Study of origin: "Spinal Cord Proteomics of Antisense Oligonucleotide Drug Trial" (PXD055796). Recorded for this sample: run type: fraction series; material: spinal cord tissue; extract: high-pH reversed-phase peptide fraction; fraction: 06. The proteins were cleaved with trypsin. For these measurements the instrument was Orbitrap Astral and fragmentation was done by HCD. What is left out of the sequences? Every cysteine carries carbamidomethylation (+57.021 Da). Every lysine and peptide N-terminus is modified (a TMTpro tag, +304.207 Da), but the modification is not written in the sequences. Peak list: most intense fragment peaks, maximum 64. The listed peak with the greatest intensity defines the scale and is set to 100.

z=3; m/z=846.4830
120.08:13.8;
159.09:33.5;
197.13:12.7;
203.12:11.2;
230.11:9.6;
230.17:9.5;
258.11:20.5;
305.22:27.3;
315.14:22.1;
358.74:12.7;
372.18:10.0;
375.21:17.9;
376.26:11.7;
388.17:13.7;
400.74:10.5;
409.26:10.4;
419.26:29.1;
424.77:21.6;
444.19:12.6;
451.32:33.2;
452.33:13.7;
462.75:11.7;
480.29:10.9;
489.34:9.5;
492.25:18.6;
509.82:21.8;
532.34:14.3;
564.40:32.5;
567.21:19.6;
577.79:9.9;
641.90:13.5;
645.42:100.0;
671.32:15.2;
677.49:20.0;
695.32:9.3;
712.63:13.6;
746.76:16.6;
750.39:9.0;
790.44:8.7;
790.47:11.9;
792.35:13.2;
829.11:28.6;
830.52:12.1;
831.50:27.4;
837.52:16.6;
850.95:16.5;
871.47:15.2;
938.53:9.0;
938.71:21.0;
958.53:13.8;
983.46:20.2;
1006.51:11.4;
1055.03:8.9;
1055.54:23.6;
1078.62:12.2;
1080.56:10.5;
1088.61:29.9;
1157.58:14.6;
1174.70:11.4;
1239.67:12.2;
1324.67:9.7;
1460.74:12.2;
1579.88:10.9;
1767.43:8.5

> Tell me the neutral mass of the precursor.
2536.427 Da, calculated as (m/z − 1.00728) × 3.

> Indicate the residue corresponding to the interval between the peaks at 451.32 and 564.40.
The difference is 113.08, which corresponds to leucine or isoleucine (L/I), residue mass 113.08.

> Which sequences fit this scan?
NILWQELLEEQCLLK (confidence 0.99)

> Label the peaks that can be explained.
ion	m/z
y1+	451.32
y2+	564.40
y3+	677.49
y4+	837.52
b1+	419.26
b2+	532.34
b3+	645.42
b4+	831.50
b6+	1088.61
int(LEE)	372.18
int(WQE)	444.19
immonium W	159.09